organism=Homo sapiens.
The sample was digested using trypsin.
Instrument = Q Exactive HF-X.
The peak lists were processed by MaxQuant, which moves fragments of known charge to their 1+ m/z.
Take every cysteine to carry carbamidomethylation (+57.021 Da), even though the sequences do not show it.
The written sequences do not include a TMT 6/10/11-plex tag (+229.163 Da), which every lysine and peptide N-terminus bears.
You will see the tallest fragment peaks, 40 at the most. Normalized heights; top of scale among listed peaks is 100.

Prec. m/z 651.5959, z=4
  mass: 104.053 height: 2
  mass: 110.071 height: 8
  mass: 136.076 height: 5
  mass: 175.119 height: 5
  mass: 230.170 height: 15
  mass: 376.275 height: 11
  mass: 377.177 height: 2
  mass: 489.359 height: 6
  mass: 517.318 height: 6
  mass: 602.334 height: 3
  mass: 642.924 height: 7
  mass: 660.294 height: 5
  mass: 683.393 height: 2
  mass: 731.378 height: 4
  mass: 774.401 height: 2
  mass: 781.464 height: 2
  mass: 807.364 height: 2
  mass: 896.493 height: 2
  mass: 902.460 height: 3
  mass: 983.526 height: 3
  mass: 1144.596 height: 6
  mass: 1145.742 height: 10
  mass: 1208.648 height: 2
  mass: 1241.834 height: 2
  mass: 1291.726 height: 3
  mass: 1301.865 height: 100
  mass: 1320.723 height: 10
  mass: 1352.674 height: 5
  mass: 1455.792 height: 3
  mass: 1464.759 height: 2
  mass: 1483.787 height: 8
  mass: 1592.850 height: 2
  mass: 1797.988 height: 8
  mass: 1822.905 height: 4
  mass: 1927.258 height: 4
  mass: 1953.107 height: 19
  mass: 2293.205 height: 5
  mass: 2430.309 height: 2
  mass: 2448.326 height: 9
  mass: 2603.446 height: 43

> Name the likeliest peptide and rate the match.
{"ATAEEMTKYHSDEYIK": "99%"}

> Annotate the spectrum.
immonium M: 104.053
immonium H: 110.071
immonium Y: 136.076
whole tag: 230.170
y1: 376.275
y2: 489.359
b4: 602.334
b5: 731.378
y4: 781.464
y5: 896.493
y6: 983.526
b8: 1320.723
a9: 1455.792
b9: 1483.787
b12: 1822.905

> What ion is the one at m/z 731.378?
m/z 731.378 = b5; the first 5 residues (ATAEE), charge 1+.

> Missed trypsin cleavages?
Uncut after K8; total 1.

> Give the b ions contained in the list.
b4, b5, b8, b9 and b12.

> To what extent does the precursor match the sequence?
The calculated m/z equals 651.5962; accordingly, the error equals -0.5 ppm.